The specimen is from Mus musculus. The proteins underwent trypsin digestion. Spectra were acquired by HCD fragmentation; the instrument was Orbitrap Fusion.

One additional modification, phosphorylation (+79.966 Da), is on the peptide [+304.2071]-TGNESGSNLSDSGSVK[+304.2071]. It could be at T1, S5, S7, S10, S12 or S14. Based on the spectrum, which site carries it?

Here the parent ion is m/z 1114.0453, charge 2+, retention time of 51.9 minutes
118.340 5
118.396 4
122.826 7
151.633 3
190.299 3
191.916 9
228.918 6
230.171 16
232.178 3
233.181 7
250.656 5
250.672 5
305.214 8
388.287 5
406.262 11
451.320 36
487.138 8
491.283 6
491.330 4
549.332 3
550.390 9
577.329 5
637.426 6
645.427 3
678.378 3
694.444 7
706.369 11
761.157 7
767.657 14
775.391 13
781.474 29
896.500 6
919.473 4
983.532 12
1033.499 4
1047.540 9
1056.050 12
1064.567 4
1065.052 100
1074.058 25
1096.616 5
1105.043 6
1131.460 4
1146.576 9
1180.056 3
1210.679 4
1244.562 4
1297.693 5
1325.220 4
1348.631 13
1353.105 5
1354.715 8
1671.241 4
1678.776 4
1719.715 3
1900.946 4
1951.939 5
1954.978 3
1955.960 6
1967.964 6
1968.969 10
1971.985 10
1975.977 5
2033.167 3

Checked against y10 at 1297.693 and y11 at 1354.715: S5 fits, no fit for S7. Checked against b1 at 406.262, b3 at 577.329 and b4 at 706.369: S5 fits, no fit for T1. Localization to S5 is in line with y7 at 983.532, y8 at 1096.616 and y11 at 1354.715; localization to S10 is not. Assigned site S5: [+304.2071]-TGNES[+79.9663]GSNLSDSGSVK[+304.2071].

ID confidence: high, 99%
Ions assigned: parent-H3PO4++ at 1065.052; y1 at 451.320; y5 at 781.474; b11-H3PO4 at 1348.631; b5-H3PO4 at 775.391; y7 at 983.532; b1 at 406.262; b4 at 706.369; b9-H3PO4 at 1146.576; y2 at 550.390; whole tag at 305.214; y11 at 1354.715; y4 at 694.444; parent-H2O++ at 1105.043; y6 at 896.500; y3 at 637.426; b3 at 577.329; y8 at 1096.616; y10 at 1297.693; b15-H3PO4 at 1678.776; b8 at 1131.460; b9 at 1244.562; b8-H3PO4 at 1033.499; a3 at 549.332; a4 at 678.378